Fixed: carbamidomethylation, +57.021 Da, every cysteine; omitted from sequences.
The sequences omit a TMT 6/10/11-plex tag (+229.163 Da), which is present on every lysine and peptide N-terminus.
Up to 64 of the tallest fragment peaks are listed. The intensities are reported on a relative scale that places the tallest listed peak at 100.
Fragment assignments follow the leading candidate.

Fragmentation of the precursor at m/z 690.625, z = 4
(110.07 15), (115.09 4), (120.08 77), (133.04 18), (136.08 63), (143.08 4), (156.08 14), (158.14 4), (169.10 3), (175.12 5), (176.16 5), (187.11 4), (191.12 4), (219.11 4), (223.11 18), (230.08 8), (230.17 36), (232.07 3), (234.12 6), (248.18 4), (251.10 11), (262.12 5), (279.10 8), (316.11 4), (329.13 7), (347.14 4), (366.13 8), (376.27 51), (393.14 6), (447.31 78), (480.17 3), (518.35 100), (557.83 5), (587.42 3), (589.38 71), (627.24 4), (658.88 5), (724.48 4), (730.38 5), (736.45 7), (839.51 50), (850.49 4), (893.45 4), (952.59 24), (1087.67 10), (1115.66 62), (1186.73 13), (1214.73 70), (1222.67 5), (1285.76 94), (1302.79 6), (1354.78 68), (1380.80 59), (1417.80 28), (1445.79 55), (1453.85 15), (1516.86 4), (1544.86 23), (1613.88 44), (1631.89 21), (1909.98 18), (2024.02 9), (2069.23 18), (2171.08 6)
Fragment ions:
ion	m/z
imm(H)	110.07
int AA-CO	115.09
imm(F)	120.08
imm(C(cam))	133.04
imm(Y)	136.08
int AA	143.08
int VS-H2O	169.10
int VS	187.11
int FA-CO	191.12
int FA	219.11
int SY-CO	223.11
int DN	230.08
whole tag	230.17
int AC	232.07
int NF-CO	234.12
int SY	251.10
int NF	262.12
int YD	279.10
int CVS-H2O	329.13
int CVS	347.14
int SYD	366.13
y1	376.27
int YDN	393.14
y2	447.31
int SYDN	480.17
y3	518.35
b1	587.42
y4	589.38
b2	724.48
y5	736.45
b3	839.51
y6	850.49
b4	952.59
a5	1087.67
b5	1115.66
a6	1186.73
b6	1214.73
b7	1285.76
a8	1417.80
b8	1445.79
a9	1516.86
b9	1544.86
b10-H2O	1613.88
b10	1631.89
b12	1909.98
b13	2024.02
b14	2171.08
Top hit: KHDIYVACVSYDNFAAAK - confident, 99%
Molecular formula: C117[13C]12H198N27[15N]3O34S
Calculated monoisotopic mass: 2758.4721 Da
Share of listed intensity explained: 84%
Backbone bonds with an ion: 16 of 17
Observed mass: 2758.471 Da

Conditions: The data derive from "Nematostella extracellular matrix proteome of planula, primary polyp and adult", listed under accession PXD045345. The origin of the sample is Nematostella vectensis. Sample conditions: material: decellularized mesoglea (extracellular matrix). Protein cleavage by trypsin. Measured on Q Exactive.